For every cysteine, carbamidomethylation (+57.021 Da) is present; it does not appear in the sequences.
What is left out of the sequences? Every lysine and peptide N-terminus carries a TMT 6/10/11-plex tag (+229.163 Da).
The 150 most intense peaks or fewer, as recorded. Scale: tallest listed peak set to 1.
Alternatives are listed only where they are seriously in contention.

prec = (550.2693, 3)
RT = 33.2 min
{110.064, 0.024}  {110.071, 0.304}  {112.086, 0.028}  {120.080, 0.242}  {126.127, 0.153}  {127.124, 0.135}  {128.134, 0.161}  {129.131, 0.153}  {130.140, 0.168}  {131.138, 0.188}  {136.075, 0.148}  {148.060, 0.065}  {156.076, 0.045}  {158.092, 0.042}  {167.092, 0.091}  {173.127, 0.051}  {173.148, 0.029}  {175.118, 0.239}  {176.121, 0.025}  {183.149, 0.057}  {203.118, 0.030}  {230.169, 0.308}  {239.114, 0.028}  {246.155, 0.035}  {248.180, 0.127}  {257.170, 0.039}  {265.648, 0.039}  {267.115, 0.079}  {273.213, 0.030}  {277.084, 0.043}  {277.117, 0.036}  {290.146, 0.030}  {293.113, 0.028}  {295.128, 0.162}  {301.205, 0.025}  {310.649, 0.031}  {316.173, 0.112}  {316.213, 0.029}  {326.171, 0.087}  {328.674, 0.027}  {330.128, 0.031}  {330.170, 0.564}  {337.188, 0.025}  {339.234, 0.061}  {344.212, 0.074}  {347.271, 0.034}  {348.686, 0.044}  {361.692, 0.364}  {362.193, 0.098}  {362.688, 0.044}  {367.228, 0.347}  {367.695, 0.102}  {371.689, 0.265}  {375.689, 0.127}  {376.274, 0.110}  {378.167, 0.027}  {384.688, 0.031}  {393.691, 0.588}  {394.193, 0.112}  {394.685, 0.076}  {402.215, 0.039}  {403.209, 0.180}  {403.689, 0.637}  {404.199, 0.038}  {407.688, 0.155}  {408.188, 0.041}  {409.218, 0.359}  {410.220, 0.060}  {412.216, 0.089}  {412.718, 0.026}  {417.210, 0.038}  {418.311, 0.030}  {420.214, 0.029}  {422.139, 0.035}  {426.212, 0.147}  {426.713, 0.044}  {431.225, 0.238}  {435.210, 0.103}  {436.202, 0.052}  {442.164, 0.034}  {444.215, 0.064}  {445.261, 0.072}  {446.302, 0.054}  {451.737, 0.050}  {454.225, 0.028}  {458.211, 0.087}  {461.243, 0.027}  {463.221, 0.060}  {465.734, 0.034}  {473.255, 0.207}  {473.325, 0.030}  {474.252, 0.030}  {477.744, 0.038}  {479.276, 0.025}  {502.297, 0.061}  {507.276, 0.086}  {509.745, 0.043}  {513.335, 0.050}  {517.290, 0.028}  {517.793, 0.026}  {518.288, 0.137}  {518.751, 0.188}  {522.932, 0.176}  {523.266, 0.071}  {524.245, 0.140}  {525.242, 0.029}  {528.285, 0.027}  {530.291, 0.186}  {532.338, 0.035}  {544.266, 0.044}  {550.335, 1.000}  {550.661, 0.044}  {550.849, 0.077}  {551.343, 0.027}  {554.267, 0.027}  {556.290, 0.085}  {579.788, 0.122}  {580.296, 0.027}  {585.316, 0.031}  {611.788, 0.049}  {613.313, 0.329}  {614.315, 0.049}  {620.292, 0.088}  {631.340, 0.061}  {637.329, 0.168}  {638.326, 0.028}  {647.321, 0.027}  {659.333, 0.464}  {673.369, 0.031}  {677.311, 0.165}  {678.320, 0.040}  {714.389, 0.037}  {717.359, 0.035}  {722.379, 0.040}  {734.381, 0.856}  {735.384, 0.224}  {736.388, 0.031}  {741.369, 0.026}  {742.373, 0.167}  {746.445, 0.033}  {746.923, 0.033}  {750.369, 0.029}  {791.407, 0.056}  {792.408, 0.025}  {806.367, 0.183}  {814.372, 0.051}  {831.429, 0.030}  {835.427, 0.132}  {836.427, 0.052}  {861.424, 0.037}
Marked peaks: 175.118 y_1 +R, 246.155 y_2 +A, 409.218 y_3 +Y, 524.245 y_4 +D, 637.329 y_5 +L, 734.381 y_6 +P, 367.695 y_6 2+, 835.427 y_7 +T, 344.212 b_1 +N, 473.255 b_2 +E, 620.292 b_3 +M(+15.99), 677.311 b_4 +G, 814.372 b_5 +H, 407.688 b_5 2+, 458.211 b_6 2+ +T, 158.092 y_1-NH3, 717.359 y_6-NH3, 477.744 y_8-H2O 2+, 556.290 b_3-CH4SO, 613.313 b_4-CH4SO, 750.369 b_5-CH4SO, 611.788 b_9-H2O 2+, 445.261 a_2, 544.266 precursor-H2O 3+, 326.171 int. PLD, 463.221 int. LDYA, 110.071 Imm-H, 112.086 Imm-R-NH3, 136.075 Imm-Y, 230.169 intact tag, 126.127 reporter, 127.124 reporter, 128.134 reporter, 129.131 reporter, 130.140 reporter, 131.138 reporter, 176.121 y_1 M+1, 408.188 b_5 2+ M+1, 410.220 y_3 M+1, 614.315 b_4-CH4SO M+1, 638.326 y_5 M+1, 678.320 b_4 M+1, 735.384 y_6 M+1, 736.388 y_6 M+2, 836.427 y_7 M+1
Candidates:
1. NEM(+15.99)GHTPLDYAR	99%
Mods: oxidation on M3
Formula: C67[13C]4H110N19[15N]O23S
Order not shown by the fragments: none

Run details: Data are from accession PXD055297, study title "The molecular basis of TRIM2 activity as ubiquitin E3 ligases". The study covers Homo sapiens and Mus musculus. Conditions of this sample: method: TMT isobaric labelling, high pH reversed-phase fractionation, nanoLC-MS/MS DDA; fraction: fraction 7. Proteins were subjected to digestion with trypsin. The technique used to fragment the peptides was HCD.